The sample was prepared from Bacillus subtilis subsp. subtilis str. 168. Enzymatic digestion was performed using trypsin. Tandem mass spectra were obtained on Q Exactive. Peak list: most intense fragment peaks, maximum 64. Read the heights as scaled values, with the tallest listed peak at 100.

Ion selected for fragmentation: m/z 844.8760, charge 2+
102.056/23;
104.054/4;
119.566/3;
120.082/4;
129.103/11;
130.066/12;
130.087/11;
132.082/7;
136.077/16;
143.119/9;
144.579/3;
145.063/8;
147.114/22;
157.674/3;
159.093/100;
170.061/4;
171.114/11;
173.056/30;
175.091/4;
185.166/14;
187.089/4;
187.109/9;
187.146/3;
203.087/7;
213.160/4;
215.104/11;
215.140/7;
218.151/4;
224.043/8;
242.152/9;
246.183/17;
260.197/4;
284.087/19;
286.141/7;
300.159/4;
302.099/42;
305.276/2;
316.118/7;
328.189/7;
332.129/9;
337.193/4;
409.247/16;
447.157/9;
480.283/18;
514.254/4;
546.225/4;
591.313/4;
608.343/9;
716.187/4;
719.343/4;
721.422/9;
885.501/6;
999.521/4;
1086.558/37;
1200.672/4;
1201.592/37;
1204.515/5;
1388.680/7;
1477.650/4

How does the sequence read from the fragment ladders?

Precursor neutral mass is 1687.737 Da (m/z 844.8760, charge state 2+).

Reading from the C-terminal end, the y series starts at water plus a proton (19.018):
y1 147.114: +128.096 = K
y2 246.183: +99.069 = V
y3 409.247: +163.064 = Y
y4 480.283: +71.036 = A
y5 608.343: +128.060 = Q
y6 721.422: +113.079 = L/I
y8 999.521: +278.099 = maybe D + Y, or F + M; order not shown
y9 1086.558: +87.037 = S
y10 1201.592: +115.034 = D
What remains between the final y ion and the whole peptide (MH+)? 487.15 = a stretch of undetermined residues

b ladder, starting at 1.007 for a proton, read from the N-terminus:
b2 173.056: +172.049 = maybe D + G; order not shown
b3 302.099: +129.043 = E

The complement of y 1201.592 lies 186.06 from b 302.099: W

That gives (172.049 Da)EWDS(278.099 Da)LQAYVK; these steps do not settle the rest. Read L as L or I.

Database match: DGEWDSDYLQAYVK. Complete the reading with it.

- DG: calculated 172.048, observed 172.049
- DY: calculated 278.090, observed 278.099
Peptide mass: 1687.737 Da (calculated).

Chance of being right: 99%
Peak labels: y1 147.114 | y2 246.183 | y3 409.247 | y4 480.283 | y5 608.343 | y6 721.422 | y8 999.521 | y9 1086.558 | y10 1201.592 | b2 173.056 | b3 302.099 | y1-H2O 129.103 | y1-NH3 130.087 | y5-NH3 591.313 | b3-H2O 284.087 | a2 145.063 | internal-LQ 242.152 | Imm-E 102.056 | Imm-Y 136.077 | Imm-W 159.093